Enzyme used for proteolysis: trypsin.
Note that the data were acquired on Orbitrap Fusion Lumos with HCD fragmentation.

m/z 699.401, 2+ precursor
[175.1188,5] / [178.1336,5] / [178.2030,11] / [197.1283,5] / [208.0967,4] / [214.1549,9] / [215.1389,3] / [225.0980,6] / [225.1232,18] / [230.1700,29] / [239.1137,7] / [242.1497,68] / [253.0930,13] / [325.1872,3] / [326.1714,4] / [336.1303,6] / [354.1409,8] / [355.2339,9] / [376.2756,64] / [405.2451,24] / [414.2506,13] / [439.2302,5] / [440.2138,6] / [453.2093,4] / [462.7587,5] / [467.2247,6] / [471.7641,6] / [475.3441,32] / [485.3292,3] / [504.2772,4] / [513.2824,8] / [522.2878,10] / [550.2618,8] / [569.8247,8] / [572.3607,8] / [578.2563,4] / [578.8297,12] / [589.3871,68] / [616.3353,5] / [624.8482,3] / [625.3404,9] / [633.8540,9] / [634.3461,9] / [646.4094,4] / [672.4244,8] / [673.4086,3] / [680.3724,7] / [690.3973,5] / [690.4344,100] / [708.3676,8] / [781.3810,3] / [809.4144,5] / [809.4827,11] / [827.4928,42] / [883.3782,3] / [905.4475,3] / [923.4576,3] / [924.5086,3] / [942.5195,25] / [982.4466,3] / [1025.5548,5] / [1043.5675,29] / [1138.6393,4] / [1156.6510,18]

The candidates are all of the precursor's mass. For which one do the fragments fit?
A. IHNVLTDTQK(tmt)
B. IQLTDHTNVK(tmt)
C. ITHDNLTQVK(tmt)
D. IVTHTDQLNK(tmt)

B

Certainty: near certain
Peak identities: [(197.1283, "int(LT-H2O)"), (214.1549, "a(2)+"), (215.1389, "int(LT)"), (225.0980, "int(DH-CO)"), (225.1232, "b(2)-NH3+"), (230.1700, "tag ion"), (239.1137, "int(HT)"), (242.1497, "b(2)+"), (253.0930, "int(DH)"), (336.1303, "int(TDH-H2O)"), (354.1409, "int(TDH)"), (355.2339, "b(3)+"), (376.2756, "y(1)+"), (405.2451, "y(5)-H2O++"), (414.2506, "y(5)++"), (462.7587, "y(6)-H2O++"), (467.2247, "int(LTDH)"), (471.7641, "y(6)++"), (475.3441, "y(2)+"), (513.2824, "y(7)-H2O++"), (522.2878, "y(7)++"), (569.8247, "y(8)-H2O++"), (572.3607, "y(3)-NH3+"), (578.8297, "y(8)++"), (589.3871, "y(3)+"), (633.8540, "y(9)-H2O++"), (634.3461, "y(9)-NH3++"), (672.4244, "y(4)-H2O+"), (673.4086, "y(4)-NH3+"), (680.3724, "a(6)+"), (690.3973, "parent-H2O++"), (690.4344, "y(4)+"), (708.3676, "b(6)+"), (809.4144, "b(7)+"), (809.4827, "y(5)-H2O+"), (827.4928, "y(5)+"), (905.4475, "b(8)-H2O+"), (923.4576, "b(8)+"), (924.5086, "y(6)-H2O+"), (942.5195, "y(6)+"), (1025.5548, "y(7)-H2O+"), (1043.5675, "y(7)+"), (1138.6393, "y(8)-H2O+"), (1156.6510, "y(8)+")]